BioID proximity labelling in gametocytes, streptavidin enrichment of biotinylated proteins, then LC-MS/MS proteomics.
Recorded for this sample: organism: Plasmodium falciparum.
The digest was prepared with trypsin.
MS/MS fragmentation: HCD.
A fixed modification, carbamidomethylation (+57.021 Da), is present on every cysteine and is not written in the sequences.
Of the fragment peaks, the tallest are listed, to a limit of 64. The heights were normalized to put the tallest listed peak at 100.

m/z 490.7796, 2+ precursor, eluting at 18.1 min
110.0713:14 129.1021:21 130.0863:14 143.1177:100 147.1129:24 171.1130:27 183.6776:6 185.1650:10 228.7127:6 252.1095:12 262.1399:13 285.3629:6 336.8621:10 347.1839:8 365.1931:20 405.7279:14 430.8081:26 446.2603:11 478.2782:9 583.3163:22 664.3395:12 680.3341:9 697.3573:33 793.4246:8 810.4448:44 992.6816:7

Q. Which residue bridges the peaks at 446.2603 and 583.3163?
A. Gap: 137.0560 | Match: histidine (H) | Residue mass: 137.0589

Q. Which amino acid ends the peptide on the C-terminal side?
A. K = lysine.

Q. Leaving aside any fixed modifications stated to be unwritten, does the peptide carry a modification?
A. No reportable modification.

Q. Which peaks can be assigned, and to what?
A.
mz,ion
147.1129,y1
262.1399,y2
446.2603,y4
583.3163,y5
697.3573,y6
810.4448,y7
405.7279,y7(2+)
171.1130,b2
129.1021,y1-H2O
130.0863,y1-NH3
680.3341,y6-NH3
793.4246,y7-NH3
143.1177,a2
252.1095,internal NH
365.1931,internal INH
478.2782,internal INHL
110.0713,imm H

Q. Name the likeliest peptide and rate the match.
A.
* AVINHLADK - 0.99